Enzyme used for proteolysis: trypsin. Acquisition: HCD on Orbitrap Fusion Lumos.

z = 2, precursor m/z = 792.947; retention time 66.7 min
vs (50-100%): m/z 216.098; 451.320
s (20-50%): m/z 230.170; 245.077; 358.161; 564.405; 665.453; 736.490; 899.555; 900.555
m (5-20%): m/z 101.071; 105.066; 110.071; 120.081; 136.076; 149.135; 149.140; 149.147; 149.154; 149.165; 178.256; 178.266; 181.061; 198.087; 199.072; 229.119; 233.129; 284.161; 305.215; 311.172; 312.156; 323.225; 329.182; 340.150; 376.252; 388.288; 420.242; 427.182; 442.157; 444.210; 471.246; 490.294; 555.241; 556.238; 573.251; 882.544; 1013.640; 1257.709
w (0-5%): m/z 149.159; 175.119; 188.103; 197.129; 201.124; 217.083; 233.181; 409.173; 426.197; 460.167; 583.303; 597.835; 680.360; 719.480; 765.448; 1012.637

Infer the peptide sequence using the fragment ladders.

Taking the precursor at m/z 792.947 with its charge of 2+, we get a neutral mass of 1583.879 Da.

With water plus a proton (19.018) as the starting point, the y ladder from the C-terminus reads:
y1 451.320: +432.302 = K(+304.21)
y2 564.405: +113.085 = L/I
y3 665.453: +101.048 = T
y4 736.490: +71.037 = A
y5 899.555: +163.065 = Y
y6 1012.637: +113.082 = L/I
Difference between MH+ and the last y ion: 572.25 = a stretch of undetermined residues

Starting from a proton (1.007), the b series reads from the N-terminus:
b2 216.098: +215.091 = a gap (could be N + T, or Q + S, in either order)
b3 329.182: +113.084 = L/I
b4 444.210: +115.028 = D
b5 573.251: +129.041 = E

Sequence with mass gaps: [215.091]LDELYATLK(tmtpro). I and L are not distinguished.

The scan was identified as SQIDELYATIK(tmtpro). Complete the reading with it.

Gap 215.091 -> SQ (215.091)
Whole peptide: calculated 1583.873 Da, measured 1583.879.

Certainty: very strong, 99%
Peak labels:
451.320 y_1
216.098 b_2
665.453 y_3
358.161 int(IDE)
736.490 y_4
564.405 y_2
899.555 y_5
245.077 int(DE)
305.215 tag ion
136.076 immonium Y
329.182 b_3
229.119 int(ID)
199.072 b_2-NH3
340.150 int(IDE-H2O)
573.251 b_5
427.182 b_4-NH3
444.210 b_4
555.241 b_5-H2O
312.156 b_3-NH3
198.087 b_2-H2O
311.172 b_3-H2O
101.071 immonium Q
471.246 int(IDEL)
188.103 a_2
1012.637 y_6
217.083 int(DE-CO)
426.197 b_4-H2O
201.124 int(ID-CO)